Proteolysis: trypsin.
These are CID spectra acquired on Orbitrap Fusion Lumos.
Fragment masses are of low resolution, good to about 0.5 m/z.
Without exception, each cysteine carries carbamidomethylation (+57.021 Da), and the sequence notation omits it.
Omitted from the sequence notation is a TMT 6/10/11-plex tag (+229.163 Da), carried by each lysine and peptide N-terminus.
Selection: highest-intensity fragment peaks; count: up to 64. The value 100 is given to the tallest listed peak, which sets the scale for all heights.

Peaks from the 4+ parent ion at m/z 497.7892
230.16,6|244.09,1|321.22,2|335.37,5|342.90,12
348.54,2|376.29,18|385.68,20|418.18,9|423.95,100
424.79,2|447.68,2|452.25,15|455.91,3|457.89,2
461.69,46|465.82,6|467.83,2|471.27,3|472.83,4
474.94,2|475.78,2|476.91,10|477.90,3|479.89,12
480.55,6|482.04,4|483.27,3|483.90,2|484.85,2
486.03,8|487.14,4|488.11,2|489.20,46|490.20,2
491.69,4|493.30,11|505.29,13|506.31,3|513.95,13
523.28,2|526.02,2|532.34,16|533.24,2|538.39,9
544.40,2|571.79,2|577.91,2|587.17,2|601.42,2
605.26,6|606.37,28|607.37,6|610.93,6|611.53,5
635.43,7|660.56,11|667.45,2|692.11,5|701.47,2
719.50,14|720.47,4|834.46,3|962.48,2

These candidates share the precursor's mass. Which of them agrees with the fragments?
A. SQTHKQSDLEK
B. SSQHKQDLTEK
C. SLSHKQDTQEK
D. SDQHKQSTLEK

B, which is SSQHKQDLTEK. For the b and y ions, the match counts are 6 for A, 21 for B, 9 for C and 9 for D.

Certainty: 99%
Interpreted peaks: 376.29 y1; 505.29 y2; 606.37 y3; 719.50 y4; 834.46 y5; 660.56 y7(2+); 532.34 b3; 335.37 b4(2+); 513.95 b5(2+); 342.90 b5(3+); 385.68 b6(3+); 635.43 b7(2+); 423.95 b7(3+); 692.11 b8(2+); 461.69 b8(3+); 538.39 b10(3+); 701.47 y4-H2O; 472.83 y6-H2O(2+); 418.18 y5(2+) or b7-H2O(3+); 493.30 precursor-H2O(4+); 506.31 y2 isotope; 533.24 b3 isotope; 607.37 y3 isotope; 720.47 y4 isotope